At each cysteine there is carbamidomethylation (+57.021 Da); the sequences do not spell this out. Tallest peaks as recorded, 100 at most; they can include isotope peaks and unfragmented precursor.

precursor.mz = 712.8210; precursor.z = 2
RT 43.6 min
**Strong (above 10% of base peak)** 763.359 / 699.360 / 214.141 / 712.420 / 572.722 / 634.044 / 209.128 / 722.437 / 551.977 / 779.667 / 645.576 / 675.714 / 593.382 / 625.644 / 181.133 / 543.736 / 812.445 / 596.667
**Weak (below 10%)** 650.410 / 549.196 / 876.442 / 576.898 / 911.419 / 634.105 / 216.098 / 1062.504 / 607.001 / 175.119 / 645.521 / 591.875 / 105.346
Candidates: {"NTM[+15.9949]DALPACM[+15.9949]LR": 0.90}
Elemental formula: C56H97N17O20S3
Precursor mass error: +1.2 ppm
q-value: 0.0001
Order taken from the database: N1-T2, D4-A5, P7-L11
Peak annotations: y1 175.12, b2 216.10, b5 549.20, y6-CH4SO 699.36, y6 763.36, y7-CH4SO 812.45, y7 876.44, y9 1062.50

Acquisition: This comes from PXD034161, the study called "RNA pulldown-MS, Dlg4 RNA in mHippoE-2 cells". Organism(s): Mus musculus. Conditions of this sample: strain: mHippoE-2; material: hippocampal cell line lysate; extract: RNA pulldown, streptavidin-agarose, biotin elution. Enzymatic digestion was performed using trypsin. These spectra were measured on Q Exactive HF.